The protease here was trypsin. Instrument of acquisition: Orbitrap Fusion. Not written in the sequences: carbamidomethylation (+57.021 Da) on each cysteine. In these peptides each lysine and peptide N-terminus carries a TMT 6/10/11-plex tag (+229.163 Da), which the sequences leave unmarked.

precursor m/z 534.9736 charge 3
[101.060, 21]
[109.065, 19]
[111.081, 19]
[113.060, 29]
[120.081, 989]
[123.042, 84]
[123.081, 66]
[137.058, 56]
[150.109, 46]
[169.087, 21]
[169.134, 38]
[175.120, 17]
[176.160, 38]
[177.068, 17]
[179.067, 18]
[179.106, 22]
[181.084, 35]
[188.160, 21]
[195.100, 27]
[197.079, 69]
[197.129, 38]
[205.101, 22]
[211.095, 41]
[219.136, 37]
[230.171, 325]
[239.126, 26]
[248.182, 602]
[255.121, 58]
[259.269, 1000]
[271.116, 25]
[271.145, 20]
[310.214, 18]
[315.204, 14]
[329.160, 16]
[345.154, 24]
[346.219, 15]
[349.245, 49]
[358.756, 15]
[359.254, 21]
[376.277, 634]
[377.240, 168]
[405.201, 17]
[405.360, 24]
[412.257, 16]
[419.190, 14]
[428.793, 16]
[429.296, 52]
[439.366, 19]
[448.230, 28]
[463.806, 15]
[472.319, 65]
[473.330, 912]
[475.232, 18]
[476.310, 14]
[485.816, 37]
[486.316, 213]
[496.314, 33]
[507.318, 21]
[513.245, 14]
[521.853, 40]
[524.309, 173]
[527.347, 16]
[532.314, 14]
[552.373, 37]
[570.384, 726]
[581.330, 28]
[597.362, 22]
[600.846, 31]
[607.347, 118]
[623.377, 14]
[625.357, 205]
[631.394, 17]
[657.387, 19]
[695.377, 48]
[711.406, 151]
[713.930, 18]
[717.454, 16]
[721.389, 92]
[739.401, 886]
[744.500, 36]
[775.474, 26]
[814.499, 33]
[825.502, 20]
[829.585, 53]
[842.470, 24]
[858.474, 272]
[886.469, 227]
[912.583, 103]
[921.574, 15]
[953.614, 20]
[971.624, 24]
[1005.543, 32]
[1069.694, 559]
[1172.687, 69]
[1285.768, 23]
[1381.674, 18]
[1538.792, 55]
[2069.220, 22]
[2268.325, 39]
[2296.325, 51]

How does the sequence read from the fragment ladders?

A precursor at m/z 534.9736 with charge 3+ means a neutral mass of 1601.899 Da.

y series from the C-terminal end, starting value H2O + H+ (19.018):
y1 376.277: +357.259 = K(+229.16)
y2 473.330: +97.053 = P
y3 570.384: +97.054 = P
y4 717.454: +147.070 = F
Step from the final y ion to the whole peptide (MH+): 885.45 = residues left unassigned

b series, read from the N-terminus, starting from a proton (1.007):
b1 377.240: +376.233 = F with the terminal +229.16
b2 524.309: +147.069 = F
b3 625.357: +101.048 = T
b4 739.401: +114.044 = N
b5 886.469: +147.068 = F

This spectrum was matched to FFTNFFPPK, which has a computed mass of 1601.901 Da.

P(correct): 99%
Peak annotations: 376.28 y1, 473.33 y2, 570.38 y3, 717.45 y4, 377.24 b1, 524.31 b2, 625.36 b3, 739.40 b4, 886.47 b5, 359.25 y1-NH3, 552.37 y3-H2O, 607.35 b3-H2O, 721.39 b4-H2O, 349.25 a1, 496.31 a2, 597.36 a3, 711.41 a4, 858.47 a5, 120.08 imm(F), 230.17 tag ion